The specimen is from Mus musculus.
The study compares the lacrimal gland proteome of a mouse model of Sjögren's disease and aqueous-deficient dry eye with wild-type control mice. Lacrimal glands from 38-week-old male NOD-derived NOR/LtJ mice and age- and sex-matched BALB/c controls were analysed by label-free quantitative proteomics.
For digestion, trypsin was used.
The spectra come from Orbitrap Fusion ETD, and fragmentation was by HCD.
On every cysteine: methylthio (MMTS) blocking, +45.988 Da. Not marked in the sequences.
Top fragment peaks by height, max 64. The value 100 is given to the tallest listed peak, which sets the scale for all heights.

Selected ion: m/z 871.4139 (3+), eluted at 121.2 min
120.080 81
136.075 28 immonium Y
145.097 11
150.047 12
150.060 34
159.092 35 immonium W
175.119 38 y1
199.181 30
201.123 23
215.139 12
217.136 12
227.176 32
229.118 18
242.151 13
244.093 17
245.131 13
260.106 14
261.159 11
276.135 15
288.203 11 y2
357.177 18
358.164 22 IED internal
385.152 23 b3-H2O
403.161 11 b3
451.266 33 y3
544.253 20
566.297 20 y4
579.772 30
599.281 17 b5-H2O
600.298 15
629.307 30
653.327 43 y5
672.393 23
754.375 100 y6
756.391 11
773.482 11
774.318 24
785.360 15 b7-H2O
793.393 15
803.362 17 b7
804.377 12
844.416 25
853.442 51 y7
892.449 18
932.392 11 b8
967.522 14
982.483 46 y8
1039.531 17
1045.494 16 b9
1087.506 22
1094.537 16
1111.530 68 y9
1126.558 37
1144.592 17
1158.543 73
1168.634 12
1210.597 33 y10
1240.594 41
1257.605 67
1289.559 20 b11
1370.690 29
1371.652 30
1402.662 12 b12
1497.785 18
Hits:
* ESWLTGEEIEDIVEEVTSDYIR [0.99]
Formula: C114H174N26O44
Intensity explained: 40%
Backbone bonds with an ion: 15 of 21
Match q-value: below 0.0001
Residues whose order the peaks leave open: E1-W3, L4-E7, E10-D11